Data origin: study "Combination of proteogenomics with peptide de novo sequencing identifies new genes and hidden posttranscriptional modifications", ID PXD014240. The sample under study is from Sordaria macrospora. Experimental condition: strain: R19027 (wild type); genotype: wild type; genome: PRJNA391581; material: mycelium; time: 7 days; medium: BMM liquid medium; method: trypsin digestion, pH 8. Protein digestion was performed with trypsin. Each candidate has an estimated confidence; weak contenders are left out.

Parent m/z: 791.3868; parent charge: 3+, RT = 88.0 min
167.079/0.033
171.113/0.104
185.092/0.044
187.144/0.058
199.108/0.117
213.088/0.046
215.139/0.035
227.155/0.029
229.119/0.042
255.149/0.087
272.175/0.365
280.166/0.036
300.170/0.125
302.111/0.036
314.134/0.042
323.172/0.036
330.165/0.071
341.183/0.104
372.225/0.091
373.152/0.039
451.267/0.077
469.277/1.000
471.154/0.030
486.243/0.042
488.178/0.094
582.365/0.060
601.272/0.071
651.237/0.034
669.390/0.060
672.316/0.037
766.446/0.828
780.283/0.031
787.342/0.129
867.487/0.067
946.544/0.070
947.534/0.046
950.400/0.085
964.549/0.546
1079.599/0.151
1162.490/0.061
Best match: WIWDADYETLDPTPSLPPQK - 0.99
Elemental formula: C111H158N24O34; Monoisotopic mass: 2371.1372 Da; Matched intensity: 89%; Bonds covered: 13 of 19; Species: Sordaria macrospora; Residues the ladder does not order: W1-I2, E8-D11, P18-K20
Labelled peaks: int(PT-CO) 171.113; int(PS) 185.092; int(TL-CO) 187.144; int(PT) 199.108; int(DP) 213.088; int(TL) 215.139; int(LD) 229.119; a2 272.175; b2 300.170; int(DPT) 314.134; int(PPQ) 323.172; int(TLD) 330.165; y3 372.225; int(WDA) 373.152; y4-H2O 451.267; y4 469.277; b3 486.243; int(WDAD) 488.178; y5 582.365; b4 601.272; y6 669.390; b5 672.316; y7 766.446; b6 787.342; y8 867.487; y9-H2O 946.544; y9-NH3 947.534; b7 950.400; y9 964.549; b9-H2O 1162.490